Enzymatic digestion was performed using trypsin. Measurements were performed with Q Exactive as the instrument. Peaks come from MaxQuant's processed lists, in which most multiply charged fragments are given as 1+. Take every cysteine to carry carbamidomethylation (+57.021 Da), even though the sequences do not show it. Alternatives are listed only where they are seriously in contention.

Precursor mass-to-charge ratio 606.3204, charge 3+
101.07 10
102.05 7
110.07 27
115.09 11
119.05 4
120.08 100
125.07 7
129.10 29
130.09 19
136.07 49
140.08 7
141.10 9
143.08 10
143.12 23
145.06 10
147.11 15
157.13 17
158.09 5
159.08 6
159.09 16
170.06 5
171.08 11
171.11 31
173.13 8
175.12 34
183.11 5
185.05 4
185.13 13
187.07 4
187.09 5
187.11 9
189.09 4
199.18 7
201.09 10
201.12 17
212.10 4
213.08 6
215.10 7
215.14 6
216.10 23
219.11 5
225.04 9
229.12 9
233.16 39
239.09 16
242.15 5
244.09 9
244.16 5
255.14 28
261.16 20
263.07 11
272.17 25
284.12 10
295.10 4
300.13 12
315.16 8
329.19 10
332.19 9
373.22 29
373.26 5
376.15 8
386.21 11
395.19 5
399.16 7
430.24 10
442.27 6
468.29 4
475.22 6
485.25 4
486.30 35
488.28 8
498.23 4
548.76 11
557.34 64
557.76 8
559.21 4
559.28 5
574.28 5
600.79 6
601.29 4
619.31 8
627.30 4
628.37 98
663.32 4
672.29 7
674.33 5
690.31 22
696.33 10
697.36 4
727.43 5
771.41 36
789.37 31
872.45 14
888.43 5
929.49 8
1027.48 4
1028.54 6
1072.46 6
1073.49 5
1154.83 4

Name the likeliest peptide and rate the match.
SGAVDM(ox)IVVDSVAALTPR
Confidence in the match: 0.99

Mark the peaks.
- y6, 628.37
- y5, 557.34
- y4, 486.30
- y1, 175.12
- b8, 789.37
- y3, 373.22
- y2-NH3, 255.14
- y2, 272.17
- b3, 216.10
- b7, 690.31
- b2, 145.06
- int(DM(ox)I), 376.15
- y9, 929.49
- b4, 315.16
- b7-H2O, 672.29
- int(VDM(ox)I), 475.22
- int(VAA), 242.15
- y1-NH3, 158.09
- y4-H2O, 468.29

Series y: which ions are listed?
y1, y2, y3, y4, y5, y6 and y9.

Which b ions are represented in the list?
b2, b3, b4, b7 and b8.

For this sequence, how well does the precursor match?
The theoretical value, m/z 606.3206, yields a relative error of -0.4 ppm.

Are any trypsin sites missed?
No missed cleavages.